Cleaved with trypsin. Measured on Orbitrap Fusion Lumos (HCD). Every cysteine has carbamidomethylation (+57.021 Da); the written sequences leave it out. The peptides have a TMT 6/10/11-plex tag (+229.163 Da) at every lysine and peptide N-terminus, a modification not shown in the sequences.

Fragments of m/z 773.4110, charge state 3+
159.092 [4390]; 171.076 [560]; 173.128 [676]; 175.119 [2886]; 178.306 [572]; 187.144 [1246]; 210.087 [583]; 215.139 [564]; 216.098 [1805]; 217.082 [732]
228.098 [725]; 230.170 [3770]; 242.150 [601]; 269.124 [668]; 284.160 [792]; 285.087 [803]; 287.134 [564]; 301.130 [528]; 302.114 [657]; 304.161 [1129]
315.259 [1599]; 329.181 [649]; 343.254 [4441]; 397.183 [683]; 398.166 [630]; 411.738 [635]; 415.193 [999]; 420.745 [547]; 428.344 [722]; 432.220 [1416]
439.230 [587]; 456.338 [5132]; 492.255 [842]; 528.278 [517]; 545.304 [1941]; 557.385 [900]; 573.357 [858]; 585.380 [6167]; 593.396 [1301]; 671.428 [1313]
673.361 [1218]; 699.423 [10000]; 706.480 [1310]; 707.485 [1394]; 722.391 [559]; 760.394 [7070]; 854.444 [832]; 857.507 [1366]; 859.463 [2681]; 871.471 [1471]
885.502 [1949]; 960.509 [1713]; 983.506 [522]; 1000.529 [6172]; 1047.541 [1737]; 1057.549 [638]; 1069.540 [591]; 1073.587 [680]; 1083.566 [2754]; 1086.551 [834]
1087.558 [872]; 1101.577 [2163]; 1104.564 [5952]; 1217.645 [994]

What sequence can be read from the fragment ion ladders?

The precursor is at m/z 773.4110, its charge is 3+, and its neutral mass is 2317.211 Da.

y fragments, read from the C-terminus, starting with one water and one proton (19.018):
y1 175.119: +156.101 = R
y2 304.161: +129.042 = E
y3 432.220: +128.059 = Q
y4 545.304: +113.084 = L/I
y5 673.361: +128.057 = Q
y6 760.394: +87.033 = S
y7 859.463: +99.069 = V
y8 960.509: +101.046 = T
y9 1047.541: +87.032 = S
y10 1104.564: +57.023 = G
y11 1217.645: +113.081 = L/I
MH+ minus the last y ion: 1100.57 = an unassigned stretch

b series from the N-terminal end, starting value H+ (1.007):
b1 343.254: +342.247 = L/I with the terminal +229.16
b2 456.338: +113.084 = L/I
b3 585.380: +129.042 = E
b4 699.423: +114.043 = N
b5 885.502: +186.079 = W
b6 1000.529: +115.027 = D
b7 1101.577: +101.048 = T

The sequence assigned to this spectrum is LLENWDTLGSTVSQLQER, and its computed mass is 2317.212 Da. The masses do not tell L from I, so that choice is not read from the ladders.

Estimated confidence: very strong
Assigned peaks: 159.092 (W immonium), 175.119 (y1), 187.144 (internal TL-CO), 215.139 (internal TL), 216.098 (internal SQ), 217.082 (internal DT), 230.170 (intact tag), 242.150 (internal QL), 287.134 (y2-NH3), 301.130 (internal NW), 302.114 (internal WD), 304.161 (y2), 315.259 (a1), 329.181 (internal SQL), 343.254 (b1), 415.193 (y3-NH3), 428.344 (a2), 432.220 (y3), 456.338 (b2), 528.278 (y4-NH3), 545.304 (y4), 557.385 (a3), 585.380 (b3), 671.428 (a4), 673.361 (y5), 699.423 (b4), 760.394 (y6), 857.507 (a5), 859.463 (y7), 885.502 (b5), 960.509 (y8), 983.506 (b6-NH3), 1000.529 (b6), 1047.541 (y9), 1073.587 (a7), 1083.566 (b7-H2O), 1086.551 (y10-H2O), 1087.558 (y10-H2O iso1), 1101.577 (b7), 1104.564 (y10), 1217.645 (y11)